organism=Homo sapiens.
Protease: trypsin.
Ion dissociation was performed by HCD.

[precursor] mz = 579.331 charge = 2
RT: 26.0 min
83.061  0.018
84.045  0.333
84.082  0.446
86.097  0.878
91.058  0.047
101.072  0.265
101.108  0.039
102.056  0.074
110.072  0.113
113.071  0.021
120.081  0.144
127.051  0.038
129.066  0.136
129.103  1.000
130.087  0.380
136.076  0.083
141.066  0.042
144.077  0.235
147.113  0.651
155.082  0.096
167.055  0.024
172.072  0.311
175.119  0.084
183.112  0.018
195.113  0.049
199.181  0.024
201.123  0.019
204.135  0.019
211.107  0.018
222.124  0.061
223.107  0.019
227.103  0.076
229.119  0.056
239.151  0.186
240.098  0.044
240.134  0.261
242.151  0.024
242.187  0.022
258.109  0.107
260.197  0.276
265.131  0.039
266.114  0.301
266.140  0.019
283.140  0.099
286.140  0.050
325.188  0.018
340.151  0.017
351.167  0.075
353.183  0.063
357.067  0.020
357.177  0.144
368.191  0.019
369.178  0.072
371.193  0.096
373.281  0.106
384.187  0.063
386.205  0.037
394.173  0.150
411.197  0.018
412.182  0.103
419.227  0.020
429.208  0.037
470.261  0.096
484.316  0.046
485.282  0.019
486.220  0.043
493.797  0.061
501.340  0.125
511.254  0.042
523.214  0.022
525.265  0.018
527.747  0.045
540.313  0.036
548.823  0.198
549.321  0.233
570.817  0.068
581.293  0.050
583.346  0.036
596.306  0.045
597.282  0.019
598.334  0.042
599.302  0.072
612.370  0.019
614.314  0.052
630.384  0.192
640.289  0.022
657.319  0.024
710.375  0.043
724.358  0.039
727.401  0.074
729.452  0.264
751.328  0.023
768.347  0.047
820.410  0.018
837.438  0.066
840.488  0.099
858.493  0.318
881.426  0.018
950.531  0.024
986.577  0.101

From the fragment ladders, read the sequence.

A precursor at m/z 579.331 with charge 2+ means a neutral mass of 1156.647 Da.

y ions in order from the C-terminus, measured from water plus a proton (19.018):
y1 147.113: +128.095 = K
y2 260.197: +113.084 = L/I
y3 373.281: +113.084 = L/I
y4 501.340: +128.059 = Q
y5 630.384: +129.044 = E
y6 729.452: +99.068 = V
y7 858.493: +129.041 = E
y8 986.577: +128.084 = K
From: last y ion; to: whole peptide (MH+); difference: 171.08 = a gap (could be G + N, in either order)

b series, N-terminal residue first, counted from a proton (1.007):
b ion 172.072: +171.065 = a gap (could be G + N, in either order)
b ion 429.208: +257.136 = a gap (could be A + W, or E + K, or R + T, in either order)
b ion 657.319: +228.111 = a gap (could be D + L/I, or E + V, or M + P, in either order)

These steps get as far as <171.065>KEVEQLLK, leaving the gaps open. I and L are not distinguished.

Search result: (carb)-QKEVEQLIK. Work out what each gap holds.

171.065 Da is (carb)-Q, whose residues add up to 171.064.
Peptide mass: 1156.645 Da (calculated).

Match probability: 0.99
Peak identities:
mz,ion
129.103,y1-H2O
86.097,imm L/I
147.113,y1
84.082,imm K-NH3
130.087,y1-NH3
84.045,imm E-H2O
858.493,y7
172.072,b1
260.197,y2
101.072,imm Q
729.452,y6
144.077,a1
630.384,y5
357.177,internal VEQ
501.340,y4
258.109,internal EQ
373.281,y3
412.182,b3-NH3
986.577,y8
283.140,b2-NH3
840.488,y7-H2O
371.193,internal EQL
470.261,internal VEQL
102.056,imm E
570.817,parent-NH3^2
353.183,internal EQL-H2O
384.187,b6-H2O^2
493.797,y8^2
229.119,internal EV
768.347,b6-NH3
484.316,y4-NH3
240.098,internal EQ-H2O
486.220,internal EVEQ
511.254,b4-NH3
101.108,imm K
429.208,b3
242.151,internal QL
657.319,b5
640.289,b5-NH3
242.187,y2-H2O
485.282,y8-NH3^2
612.370,y5-H2O
201.123,internal EV-CO
411.197,b3-H2O
881.426,b7-NH3
211.107,internal EV-H2O